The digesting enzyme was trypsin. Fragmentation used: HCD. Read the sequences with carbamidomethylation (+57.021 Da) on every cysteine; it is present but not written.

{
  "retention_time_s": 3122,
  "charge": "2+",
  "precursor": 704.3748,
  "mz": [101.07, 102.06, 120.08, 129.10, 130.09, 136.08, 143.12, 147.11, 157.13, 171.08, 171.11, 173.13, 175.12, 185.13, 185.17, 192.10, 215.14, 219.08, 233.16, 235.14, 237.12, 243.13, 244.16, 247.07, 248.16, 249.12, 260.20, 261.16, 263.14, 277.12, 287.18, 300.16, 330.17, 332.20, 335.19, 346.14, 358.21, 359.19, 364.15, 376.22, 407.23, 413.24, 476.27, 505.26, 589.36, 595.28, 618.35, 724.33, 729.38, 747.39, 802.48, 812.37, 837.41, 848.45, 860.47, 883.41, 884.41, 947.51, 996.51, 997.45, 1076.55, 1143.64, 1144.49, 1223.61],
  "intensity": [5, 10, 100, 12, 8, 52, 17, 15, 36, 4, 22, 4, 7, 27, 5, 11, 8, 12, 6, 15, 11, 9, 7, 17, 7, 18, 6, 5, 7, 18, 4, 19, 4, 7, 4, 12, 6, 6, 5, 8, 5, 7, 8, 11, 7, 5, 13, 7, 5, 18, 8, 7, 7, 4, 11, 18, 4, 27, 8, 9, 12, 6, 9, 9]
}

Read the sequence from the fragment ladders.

Converting the precursor at m/z 704.3748 (2+) to neutral mass gives 1406.735 Da.

y ions read from the C-terminal end; the starting point is water plus a proton (19.018):
y1 147.11: +128.09 = K
y2 248.16: +101.05 = T
y3 376.22: +128.06 = Q
y4 505.26: +129.04 = E
y5 618.35: +113.09 = L/I
y6 747.39: +129.04 = E
y7 860.47: +113.08 = L/I
y8 947.51: +87.04 = S
y9 1076.55: +129.04 = E
y10 1223.61: +147.06 = F
Interval from the last y ion to the full peptide (MH+): 184.13 = a gap (could be A + L/I, in either order)

b series, read from the N-terminus, beginning at a proton (1.007):
b2 185.13: +184.12 = a gap (could be A + L/I, in either order)
b3 332.20: +147.07 = F

That gives [184.12]FESLELEQTK; these steps do not settle the rest. Mass does not tell L from I, so L stands for either.

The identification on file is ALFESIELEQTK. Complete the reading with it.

AL accounts for the 184.12 gap (calc. 184.121).
Total: 1406.729 Da calculated, 1406.735 Da from the precursor.

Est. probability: 99%
Peak labels:
120.08  immonium F
157.13  a2
185.13  b2
947.51  y8
277.12  int(FE)
249.12  int(FE-CO)
747.39  y6
147.11  y1
618.35  y5
1076.55  y9
129.10  y1-H2O
346.14  int(FES-H2O)
860.47  y7
505.26  y4
102.06  immonium E
1223.61  y10
243.13  int(IE)
215.14  int(IE-CO)
130.09  y1-NH3
376.22  y3
248.16  y2
332.20  b3
233.16  int(LF-CO)
359.19  y3-NH3
358.21  y3-H2O
101.07  immonium Q
364.15  int(FES)
261.16  int(LF)
729.38  y6-H2O
330.17  int(ESI)
Likely co-fragmented peptide: GLELIASENFTSK (2+, m/z 704.87): b2 171.11, b3 300.16, y3 335.19, b4 413.24, y7 812.37, y8 883.41, y9 996.51